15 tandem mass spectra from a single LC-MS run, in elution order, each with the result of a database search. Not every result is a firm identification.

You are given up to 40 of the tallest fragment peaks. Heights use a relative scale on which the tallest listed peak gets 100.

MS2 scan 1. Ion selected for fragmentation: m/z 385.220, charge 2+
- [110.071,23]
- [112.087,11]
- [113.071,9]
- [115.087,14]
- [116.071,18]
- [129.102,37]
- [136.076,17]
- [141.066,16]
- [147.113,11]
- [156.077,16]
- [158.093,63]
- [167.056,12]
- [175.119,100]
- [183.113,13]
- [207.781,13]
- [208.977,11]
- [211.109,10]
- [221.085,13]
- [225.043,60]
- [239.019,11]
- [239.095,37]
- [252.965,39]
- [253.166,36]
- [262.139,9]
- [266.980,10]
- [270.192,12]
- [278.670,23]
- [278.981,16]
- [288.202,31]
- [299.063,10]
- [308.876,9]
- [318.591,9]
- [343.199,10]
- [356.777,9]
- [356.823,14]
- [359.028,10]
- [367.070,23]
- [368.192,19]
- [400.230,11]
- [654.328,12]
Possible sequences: unidentified

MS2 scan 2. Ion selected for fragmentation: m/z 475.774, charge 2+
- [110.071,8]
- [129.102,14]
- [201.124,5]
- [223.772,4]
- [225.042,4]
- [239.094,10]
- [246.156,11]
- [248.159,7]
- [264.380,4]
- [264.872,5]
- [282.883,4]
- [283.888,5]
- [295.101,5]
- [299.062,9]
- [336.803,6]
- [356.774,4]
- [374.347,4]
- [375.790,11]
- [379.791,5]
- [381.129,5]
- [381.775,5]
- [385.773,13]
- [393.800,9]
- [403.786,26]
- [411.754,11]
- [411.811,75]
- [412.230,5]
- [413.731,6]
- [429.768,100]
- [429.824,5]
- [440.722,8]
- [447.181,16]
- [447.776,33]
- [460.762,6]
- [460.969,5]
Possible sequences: no confident match

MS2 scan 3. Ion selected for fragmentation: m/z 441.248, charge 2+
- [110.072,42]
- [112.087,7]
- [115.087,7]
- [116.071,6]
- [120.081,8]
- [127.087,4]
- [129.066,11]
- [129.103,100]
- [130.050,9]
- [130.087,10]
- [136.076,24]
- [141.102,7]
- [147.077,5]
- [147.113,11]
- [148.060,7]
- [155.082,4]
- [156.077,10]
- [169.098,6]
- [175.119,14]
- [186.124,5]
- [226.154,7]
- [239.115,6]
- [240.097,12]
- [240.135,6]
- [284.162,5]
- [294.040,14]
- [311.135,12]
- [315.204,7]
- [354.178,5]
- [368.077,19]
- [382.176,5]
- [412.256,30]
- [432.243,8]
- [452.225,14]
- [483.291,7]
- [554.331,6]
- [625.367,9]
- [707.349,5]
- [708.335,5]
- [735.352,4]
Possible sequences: {"QQAAAPPAK": 0.99}
Modifications: none; Monoisotopic mass: 880.4767 Da; Bonds covered: 6 of 8; Stretches of unproven order: P7-A8
Assignments: 129.103 [y1-H2O], 130.087 [y1-NH3], 147.113 [y1], 239.115 [b2-H2O], 240.097 [b2-NH3], 240.135 [int(AAP)], 311.135 [b3-NH3], 315.204 [y3], 382.176 [b4-NH3], 412.256 [y4], 432.243 [p-H2O++], 452.225 [b5-H2O], 483.291 [y5], 554.331 [y6], 625.367 [y7]

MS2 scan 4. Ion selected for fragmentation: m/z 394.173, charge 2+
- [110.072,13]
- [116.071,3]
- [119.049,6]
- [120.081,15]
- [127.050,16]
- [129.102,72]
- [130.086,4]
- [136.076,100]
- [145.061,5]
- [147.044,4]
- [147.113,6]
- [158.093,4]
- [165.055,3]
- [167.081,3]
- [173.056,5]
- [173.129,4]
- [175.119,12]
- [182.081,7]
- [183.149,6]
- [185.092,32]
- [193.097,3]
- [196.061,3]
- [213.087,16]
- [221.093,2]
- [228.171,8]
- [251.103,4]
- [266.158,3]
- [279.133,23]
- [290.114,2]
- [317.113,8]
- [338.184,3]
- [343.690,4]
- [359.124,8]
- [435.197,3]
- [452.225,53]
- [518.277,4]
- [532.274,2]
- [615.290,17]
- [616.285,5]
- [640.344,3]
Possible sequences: {"GDYGGYR": 0.50}
Assignments: 136.076 [imm Y], 145.061 [a2], 158.093 [y1-NH3], 173.056 [b2], 175.119 [y1], 193.097 [int(YG-CO)], 221.093 [int(YG)], 338.184 [y2], 435.197 [y4-NH3], 452.225 [y4], 615.290 [y5]

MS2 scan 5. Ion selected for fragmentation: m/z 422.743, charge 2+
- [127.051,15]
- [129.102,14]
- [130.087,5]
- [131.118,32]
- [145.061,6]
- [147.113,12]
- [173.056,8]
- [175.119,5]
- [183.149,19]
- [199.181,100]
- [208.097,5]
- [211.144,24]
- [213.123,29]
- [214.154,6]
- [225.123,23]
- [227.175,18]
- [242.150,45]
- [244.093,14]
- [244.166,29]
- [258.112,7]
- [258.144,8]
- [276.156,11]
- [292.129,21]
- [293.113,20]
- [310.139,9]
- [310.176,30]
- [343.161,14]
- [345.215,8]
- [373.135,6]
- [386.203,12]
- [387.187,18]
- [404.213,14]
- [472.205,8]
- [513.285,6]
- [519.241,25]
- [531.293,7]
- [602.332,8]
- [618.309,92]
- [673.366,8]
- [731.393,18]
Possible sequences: {"LIVDQEK": 0.99}
Modifications: none; Monoisotopic mass: 843.4702 Da; Bonds covered: 6 of 6; Stretches of unproven order: none
Assignments: 129.102 [y1-H2O], 130.087 [y1-NH3], 147.113 [y1], 199.181 [a2], 227.175 [b2], 244.093 [int(DQ)], 258.144 [y2-H2O], 276.156 [y2], 343.161 [int(VDQ)], 373.135 [int(DQE)], 386.203 [y3-H2O], 387.187 [y3-NH3], 404.213 [y3], 472.205 [int(VDQE)], 519.241 [y4], 618.309 [y5], 731.393 [y6]

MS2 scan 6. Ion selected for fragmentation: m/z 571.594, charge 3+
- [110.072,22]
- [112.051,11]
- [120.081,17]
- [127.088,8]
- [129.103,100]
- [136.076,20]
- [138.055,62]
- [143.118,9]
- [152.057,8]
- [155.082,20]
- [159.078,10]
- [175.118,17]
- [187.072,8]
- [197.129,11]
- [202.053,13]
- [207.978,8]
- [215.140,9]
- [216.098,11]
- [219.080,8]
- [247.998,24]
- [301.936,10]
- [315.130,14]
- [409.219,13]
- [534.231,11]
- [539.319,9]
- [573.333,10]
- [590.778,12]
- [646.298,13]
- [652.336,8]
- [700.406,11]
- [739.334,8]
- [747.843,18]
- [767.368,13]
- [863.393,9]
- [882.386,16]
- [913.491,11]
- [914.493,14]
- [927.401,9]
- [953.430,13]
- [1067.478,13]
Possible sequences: {"AM(+15.99)GEQLNADDKDSFR": 0.99}
Modifications: oxidation on M2; Monoisotopic mass: 1711.7472 Da; Bonds covered: 9 of 14; Stretches of unproven order: A1-M2, G3-Q5, K11-D12, S13-F14
Assignments: 120.081 [imm F], 155.082 [b2-CH4SO], 175.118 [y1], 219.080 [b2], 315.130 [int(GEQ)], 409.219 [y3], 534.231 [y9++], 590.778 [y10++], 652.336 [y5], 739.334 [y13-NH3++], 747.843 [y13++], 767.368 [y6], 882.386 [y7], 953.430 [y8], 1067.478 [y9]

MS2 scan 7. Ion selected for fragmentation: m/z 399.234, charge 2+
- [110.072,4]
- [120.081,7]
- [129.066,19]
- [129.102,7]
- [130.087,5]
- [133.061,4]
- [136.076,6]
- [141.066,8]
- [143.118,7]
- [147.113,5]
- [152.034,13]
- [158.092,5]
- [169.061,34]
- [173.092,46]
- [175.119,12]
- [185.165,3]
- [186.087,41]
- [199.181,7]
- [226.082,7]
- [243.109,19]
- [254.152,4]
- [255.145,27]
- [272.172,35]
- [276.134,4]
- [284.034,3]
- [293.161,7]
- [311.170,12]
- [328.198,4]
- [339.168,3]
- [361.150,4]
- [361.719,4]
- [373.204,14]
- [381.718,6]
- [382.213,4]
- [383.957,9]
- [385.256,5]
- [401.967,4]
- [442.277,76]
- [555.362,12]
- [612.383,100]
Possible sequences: {"GQGIGIPR": 0.98}
Modifications: none; Monoisotopic mass: 796.4555 Da; Bonds covered: 6 of 7; Stretches of unproven order: G1-Q2
Assignments: 158.092 [a2], 169.061 [b2-NH3], 175.119 [y1], 186.087 [b2], 226.082 [b3-NH3], 243.109 [b3], 255.145 [y2-NH3], 272.172 [y2], 339.168 [b4-NH3], 385.256 [y3], 442.277 [y4], 555.362 [y5], 612.383 [y6]

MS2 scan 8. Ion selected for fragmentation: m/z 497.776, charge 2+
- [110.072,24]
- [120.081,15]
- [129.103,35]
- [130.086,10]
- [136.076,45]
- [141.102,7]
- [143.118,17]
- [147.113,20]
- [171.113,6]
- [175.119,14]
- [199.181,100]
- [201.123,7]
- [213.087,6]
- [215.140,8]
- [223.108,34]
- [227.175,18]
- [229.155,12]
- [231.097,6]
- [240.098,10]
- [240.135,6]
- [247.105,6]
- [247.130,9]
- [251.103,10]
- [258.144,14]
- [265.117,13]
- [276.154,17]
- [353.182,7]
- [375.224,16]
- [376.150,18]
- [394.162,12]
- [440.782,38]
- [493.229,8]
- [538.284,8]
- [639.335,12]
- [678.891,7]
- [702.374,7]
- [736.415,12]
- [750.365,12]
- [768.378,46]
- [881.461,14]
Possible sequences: {"LIETYVEK": 0.99}
Modifications: none; Monoisotopic mass: 993.5383 Da; Bonds covered: 7 of 7; Stretches of unproven order: none
Assignments: 129.103 [y1-H2O], 130.086 [y1-NH3], 136.076 [imm Y], 147.113 [y1], 199.181 [a2], 213.087 [int(ET-H2O)], 227.175 [b2], 231.097 [int(ET)], 258.144 [y2-H2O], 265.117 [int(TY)], 276.154 [y2], 375.224 [y3], 376.150 [int(ETY-H2O)], 394.162 [int(ETY)], 493.229 [int(ETYV)], 538.284 [y4], 639.335 [y5], 750.365 [y6-H2O], 768.378 [y6], 881.461 [y7]

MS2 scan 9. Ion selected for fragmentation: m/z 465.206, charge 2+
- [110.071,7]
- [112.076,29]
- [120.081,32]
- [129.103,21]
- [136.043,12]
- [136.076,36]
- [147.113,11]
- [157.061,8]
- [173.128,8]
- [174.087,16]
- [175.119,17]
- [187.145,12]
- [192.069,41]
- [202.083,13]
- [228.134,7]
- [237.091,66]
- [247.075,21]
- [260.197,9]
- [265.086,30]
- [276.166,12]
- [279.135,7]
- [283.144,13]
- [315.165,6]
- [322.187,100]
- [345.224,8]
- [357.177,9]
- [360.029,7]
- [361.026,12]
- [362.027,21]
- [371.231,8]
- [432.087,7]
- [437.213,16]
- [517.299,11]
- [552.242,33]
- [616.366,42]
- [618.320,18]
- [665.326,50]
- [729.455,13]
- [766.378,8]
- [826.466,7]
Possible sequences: unidentified

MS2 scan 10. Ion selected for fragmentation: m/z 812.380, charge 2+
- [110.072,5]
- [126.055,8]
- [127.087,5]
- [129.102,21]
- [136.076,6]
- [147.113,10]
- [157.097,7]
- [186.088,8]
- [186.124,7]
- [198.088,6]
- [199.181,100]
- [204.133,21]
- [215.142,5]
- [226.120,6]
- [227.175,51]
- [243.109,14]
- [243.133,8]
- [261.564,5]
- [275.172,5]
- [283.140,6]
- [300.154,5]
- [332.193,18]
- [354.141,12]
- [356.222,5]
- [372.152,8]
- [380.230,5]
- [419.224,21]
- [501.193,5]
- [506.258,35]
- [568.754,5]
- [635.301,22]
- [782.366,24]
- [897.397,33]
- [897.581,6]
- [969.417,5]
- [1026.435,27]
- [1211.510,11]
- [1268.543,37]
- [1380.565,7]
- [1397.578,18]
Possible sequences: no peptide assigned

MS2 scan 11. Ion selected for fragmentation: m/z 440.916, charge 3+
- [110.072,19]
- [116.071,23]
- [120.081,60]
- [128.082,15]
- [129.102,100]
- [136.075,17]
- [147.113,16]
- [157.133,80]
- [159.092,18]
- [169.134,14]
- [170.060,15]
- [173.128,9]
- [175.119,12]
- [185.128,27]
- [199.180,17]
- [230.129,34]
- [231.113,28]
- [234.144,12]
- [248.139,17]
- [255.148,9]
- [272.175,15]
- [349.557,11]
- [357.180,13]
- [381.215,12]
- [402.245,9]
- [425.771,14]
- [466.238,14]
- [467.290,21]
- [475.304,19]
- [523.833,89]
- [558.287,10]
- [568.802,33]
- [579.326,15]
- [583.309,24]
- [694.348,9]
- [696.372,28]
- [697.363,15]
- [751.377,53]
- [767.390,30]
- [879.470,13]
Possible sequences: not identified

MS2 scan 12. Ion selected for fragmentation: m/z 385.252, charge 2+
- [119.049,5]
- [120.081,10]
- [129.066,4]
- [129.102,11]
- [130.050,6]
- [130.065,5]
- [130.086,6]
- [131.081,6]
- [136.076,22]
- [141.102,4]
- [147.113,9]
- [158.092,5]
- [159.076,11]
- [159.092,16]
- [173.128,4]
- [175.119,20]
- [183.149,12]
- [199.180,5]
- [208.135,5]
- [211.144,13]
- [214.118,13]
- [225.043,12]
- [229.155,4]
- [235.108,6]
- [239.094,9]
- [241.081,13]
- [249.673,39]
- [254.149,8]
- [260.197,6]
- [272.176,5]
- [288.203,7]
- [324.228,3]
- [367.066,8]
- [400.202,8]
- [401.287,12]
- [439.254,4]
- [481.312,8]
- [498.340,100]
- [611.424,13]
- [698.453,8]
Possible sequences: {"ASLPLIR": 0.95}
Modifications: none; Monoisotopic mass: 768.4858 Da; Bonds covered: 6 of 6; Stretches of unproven order: none
Assignments: 131.081 [a2], 158.092 [y1-NH3], 159.076 [b2], 175.119 [y1], 183.149 [int(LP-CO)], 211.144 [int(LP)], 249.673 [y4++], 254.149 [b3-H2O], 288.203 [y2], 324.228 [int(LPL)], 401.287 [y3], 481.312 [y4-NH3], 498.340 [y4], 611.424 [y5], 698.453 [y6]

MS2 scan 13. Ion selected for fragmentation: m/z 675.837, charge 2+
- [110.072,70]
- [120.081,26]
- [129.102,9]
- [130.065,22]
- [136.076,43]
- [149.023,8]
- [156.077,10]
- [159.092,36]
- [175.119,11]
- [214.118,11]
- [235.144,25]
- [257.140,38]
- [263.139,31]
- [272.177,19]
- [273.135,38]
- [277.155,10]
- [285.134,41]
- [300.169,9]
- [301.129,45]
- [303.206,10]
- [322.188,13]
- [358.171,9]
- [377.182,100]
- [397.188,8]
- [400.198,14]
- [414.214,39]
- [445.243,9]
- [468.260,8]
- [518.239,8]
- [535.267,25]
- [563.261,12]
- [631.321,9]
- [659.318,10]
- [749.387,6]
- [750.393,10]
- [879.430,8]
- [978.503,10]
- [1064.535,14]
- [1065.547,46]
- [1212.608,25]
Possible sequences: no peptide assigned

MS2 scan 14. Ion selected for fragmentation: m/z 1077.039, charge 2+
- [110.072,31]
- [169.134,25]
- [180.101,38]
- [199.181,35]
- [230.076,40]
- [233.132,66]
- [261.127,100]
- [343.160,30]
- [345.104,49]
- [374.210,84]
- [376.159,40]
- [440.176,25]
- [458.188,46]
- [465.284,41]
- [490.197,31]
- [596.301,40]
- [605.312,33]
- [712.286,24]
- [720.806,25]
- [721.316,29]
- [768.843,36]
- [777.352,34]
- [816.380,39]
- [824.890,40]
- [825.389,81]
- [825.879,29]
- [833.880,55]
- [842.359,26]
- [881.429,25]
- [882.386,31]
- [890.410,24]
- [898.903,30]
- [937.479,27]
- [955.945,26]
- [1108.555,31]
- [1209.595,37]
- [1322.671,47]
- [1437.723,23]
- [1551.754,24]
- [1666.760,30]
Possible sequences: no reliable match

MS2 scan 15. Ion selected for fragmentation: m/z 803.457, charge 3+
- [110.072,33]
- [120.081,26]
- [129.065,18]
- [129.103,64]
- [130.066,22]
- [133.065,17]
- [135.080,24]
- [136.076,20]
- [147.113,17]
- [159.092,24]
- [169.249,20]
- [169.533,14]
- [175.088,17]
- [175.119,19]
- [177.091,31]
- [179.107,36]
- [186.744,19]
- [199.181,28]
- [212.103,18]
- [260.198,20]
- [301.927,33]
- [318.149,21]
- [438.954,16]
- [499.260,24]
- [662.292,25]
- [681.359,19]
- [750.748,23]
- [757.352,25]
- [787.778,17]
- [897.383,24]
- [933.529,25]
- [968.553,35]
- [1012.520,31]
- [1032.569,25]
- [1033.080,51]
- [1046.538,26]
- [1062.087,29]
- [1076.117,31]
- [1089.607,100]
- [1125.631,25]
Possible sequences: no peptide assigned

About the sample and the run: The enzyme used for digestion was trypsin. The instrument was Q Exactive, and the fragmentation method was HCD.